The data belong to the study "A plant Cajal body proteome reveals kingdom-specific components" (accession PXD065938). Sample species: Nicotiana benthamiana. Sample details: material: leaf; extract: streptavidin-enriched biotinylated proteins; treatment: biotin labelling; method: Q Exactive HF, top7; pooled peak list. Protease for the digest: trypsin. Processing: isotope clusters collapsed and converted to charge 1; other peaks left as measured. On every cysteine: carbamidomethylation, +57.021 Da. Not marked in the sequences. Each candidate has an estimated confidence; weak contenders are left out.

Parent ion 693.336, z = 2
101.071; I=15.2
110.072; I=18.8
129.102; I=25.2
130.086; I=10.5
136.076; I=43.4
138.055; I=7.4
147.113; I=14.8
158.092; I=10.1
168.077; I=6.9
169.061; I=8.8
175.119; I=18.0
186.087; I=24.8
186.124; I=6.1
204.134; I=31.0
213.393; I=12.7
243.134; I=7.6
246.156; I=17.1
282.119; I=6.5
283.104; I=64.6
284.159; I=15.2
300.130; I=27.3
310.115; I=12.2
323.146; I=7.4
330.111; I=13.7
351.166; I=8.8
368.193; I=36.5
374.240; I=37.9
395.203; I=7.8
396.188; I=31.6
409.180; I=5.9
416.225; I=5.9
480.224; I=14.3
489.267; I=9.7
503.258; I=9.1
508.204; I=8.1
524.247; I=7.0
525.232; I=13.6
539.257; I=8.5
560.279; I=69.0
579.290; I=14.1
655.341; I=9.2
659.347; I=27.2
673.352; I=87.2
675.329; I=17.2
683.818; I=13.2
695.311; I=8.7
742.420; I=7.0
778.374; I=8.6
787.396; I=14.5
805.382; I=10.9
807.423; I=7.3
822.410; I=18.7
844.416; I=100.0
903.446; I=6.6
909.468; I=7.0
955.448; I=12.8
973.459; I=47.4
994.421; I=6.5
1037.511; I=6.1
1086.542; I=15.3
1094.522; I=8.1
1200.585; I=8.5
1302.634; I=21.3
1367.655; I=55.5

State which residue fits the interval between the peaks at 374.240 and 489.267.
With a residue mass of 115.027, aspartate (D) matches the gap of 115.027.

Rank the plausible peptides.
  QGNLEGNPSDGLGK	0.99

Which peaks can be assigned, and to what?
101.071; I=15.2 a1
110.072; I=18.8 ?
129.102; I=25.2 y1-H2O
130.086; I=10.5 y1-NH3
136.076; I=43.4 ?
138.055; I=7.4 ?
147.113; I=14.8 y1
158.092; I=10.1 a2
168.077; I=6.9 b2-H2O
169.061; I=8.8 b2-NH3
175.119; I=18.0 ?
186.087; I=24.8 b2
186.124; I=6.1 y2-H2O
204.134; I=31.0 y2
213.393; I=12.7 ?
243.134; I=7.6 internal LE
246.156; I=17.1 ?
282.119; I=6.5 b3-H2O
283.104; I=64.6 b3-NH3
284.159; I=15.2 ?
300.130; I=27.3 b3
310.115; I=12.2 ?
323.146; I=7.4 ?
330.111; I=13.7 ?
351.166; I=8.8 ?
368.193; I=36.5 ?
374.240; I=37.9 y4
395.203; I=7.8 b4-H2O
396.188; I=31.6 b4-NH3
409.180; I=5.9 ?
416.225; I=5.9 ?
480.224; I=14.3 ?
489.267; I=9.7 y5
503.258; I=9.1 ?
508.204; I=8.1 ?
524.247; I=7.0 b5-H2O
525.232; I=13.6 b5-NH3
539.257; I=8.5 ?
560.279; I=69.0 ?
579.290; I=14.1 ?
655.341; I=9.2 y7-H2O
659.347; I=27.2 ?
673.352; I=87.2 y7
675.329; I=17.2 ?
683.818; I=13.2 ?
695.311; I=8.7 b7-H2O
742.420; I=7.0 ?
778.374; I=8.6 ?
787.396; I=14.5 y8
805.382; I=10.9 ?
807.423; I=7.3 ?
822.410; I=18.7 ?
844.416; I=100.0 y9
903.446; I=6.6 ?
909.468; I=7.0 ?
955.448; I=12.8 y10-H2O
973.459; I=47.4 y10
994.421; I=6.5 b10-H2O
1037.511; I=6.1 ?
1086.542; I=15.3 y11
1094.522; I=8.1 ?
1200.585; I=8.5 y12
1302.634; I=21.3 ?
1367.655; I=55.5 ?

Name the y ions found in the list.
y1, y2, y4, y5, y7, y8, y9, y10, y11 and y12.

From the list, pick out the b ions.
b2 and b3.